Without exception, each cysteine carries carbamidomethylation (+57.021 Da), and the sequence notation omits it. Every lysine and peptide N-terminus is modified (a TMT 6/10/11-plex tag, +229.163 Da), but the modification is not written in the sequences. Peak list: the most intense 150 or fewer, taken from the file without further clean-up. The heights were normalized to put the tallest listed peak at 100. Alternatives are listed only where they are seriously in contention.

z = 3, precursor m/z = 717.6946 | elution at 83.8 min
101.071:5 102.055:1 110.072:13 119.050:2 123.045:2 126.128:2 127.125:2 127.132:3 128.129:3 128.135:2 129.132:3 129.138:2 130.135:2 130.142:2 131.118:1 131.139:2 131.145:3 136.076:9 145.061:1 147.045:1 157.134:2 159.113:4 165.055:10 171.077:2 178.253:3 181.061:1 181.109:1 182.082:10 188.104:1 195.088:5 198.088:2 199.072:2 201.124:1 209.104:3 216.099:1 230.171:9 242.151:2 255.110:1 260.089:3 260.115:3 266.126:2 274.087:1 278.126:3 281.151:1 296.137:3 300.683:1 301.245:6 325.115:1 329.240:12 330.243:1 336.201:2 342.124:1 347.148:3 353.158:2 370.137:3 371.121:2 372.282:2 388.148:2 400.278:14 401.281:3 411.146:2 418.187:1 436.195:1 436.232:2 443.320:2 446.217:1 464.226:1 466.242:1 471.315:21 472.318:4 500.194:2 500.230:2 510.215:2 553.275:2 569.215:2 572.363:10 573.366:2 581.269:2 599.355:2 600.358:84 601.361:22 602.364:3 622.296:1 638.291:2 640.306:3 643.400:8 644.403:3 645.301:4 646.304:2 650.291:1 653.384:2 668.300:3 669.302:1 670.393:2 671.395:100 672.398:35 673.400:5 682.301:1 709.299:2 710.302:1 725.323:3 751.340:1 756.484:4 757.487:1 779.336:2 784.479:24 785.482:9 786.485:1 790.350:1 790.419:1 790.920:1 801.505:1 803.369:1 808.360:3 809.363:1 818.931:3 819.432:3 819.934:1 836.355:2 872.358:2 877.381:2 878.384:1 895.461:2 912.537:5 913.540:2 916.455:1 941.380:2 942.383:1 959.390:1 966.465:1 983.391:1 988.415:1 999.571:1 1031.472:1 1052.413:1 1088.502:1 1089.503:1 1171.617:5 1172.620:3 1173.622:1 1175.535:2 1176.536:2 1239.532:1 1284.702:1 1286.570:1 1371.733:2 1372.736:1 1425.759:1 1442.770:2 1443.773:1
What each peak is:
mz,ion
182.082,y1 +Y
281.151,y2 +V
709.299,y6
1239.532,y12
329.240,b1 +V
400.278,b2 +A
471.315,b3 +A
600.358,b4 +E
671.395,b5 +A
784.479,b6 +I
912.537,b7 +Q
999.571,b8 +S
1171.617,b10 +GD
1284.702,b11 +L
1371.733,b12 +S
1442.770,b13 +A
790.419,b14++ +H
818.931,b15++ +G
645.301,y6-CH4SO
803.369,y8-CH4SO
916.455,y9-CH4SO
1088.502,y11-CH4SO
1175.535,y12-CH4SO
653.384,b5-H2O
1425.759,b13-NH3
301.245,a1
372.282,a2
443.320,a3
572.363,a4
643.400,a5
756.484,a6
145.061,int. SG
181.109,int. AH-CO
188.104,int. QS-CO
195.088,int. HG
198.088,int. QS-H2O
201.124,int. LS
209.104,int. AH
216.099,int. QS
242.151,int. IQ
260.089,int. SGD
266.126,int. AHG
278.126,int. SAH-H2O
296.137,int. SAH
342.124,int. HGM(+15.99)
353.158,int. SAHG
388.148,int. QSGD
101.071,Imm-Q
102.055,Imm-E
110.072,Imm-H
136.076,Imm-Y
230.171,intact tag
126.128,tag reporter
127.125,tag reporter
127.132,tag reporter
128.129,tag reporter
128.135,tag reporter
129.132,tag reporter
129.138,tag reporter
130.135,tag reporter
130.142,tag reporter
131.139,tag reporter
131.145,tag reporter
330.243,b1 iso1
401.281,b2 iso1
472.318,b3 iso1
573.366,a4 iso1
601.361,b4 iso1
602.364,b4 iso2
644.403,a5 iso1
646.304,y6-CH4SO iso1
672.398,b5 iso1
673.400,b5 iso2
710.302,y6 iso1
757.487,a6 iso1
785.482,b6 iso1
786.485,b6 iso2
790.920,b14++ iso1
819.432,b15++ iso1
819.934,b15++ iso2
913.540,b7 iso1
1089.503,y11-CH4SO iso1
1172.620,b10 iso1
1173.622,b10 iso2
1176.536,y12-CH4SO iso1
1372.736,b12 iso1
1443.773,b13 iso1
Peptide: VAAEAIQSGDLSAHGM(+15.99)SVY
Conf.: 0.98
Competing matches: none close
PTMs: oxidation on M16
Monoisotopic mass: 2150.0517 Da
Bonds covered: 16 of 18
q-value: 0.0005
Protein: Electron-transferring-flavoprotein dehydrogenase (Dhaf_2774, B8FX79)
Protein positions: 328-346
Species: Desulfitobacterium hafniense
Measured neutral mass: 2150.062 Da
Residues whose order the peaks leave open: G9-D10, M16-S17

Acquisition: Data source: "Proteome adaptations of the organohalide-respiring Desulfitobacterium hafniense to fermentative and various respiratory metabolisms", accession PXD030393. Derived from Desulfitobacterium hafniense DCB-2. Sample conditions: strain: DCB-2; material: cells; extract: OFF-Gel peptide fraction; fraction: 01. Protease for the digest: trypsin. These are HCD spectra acquired on Orbitrap Fusion Lumos.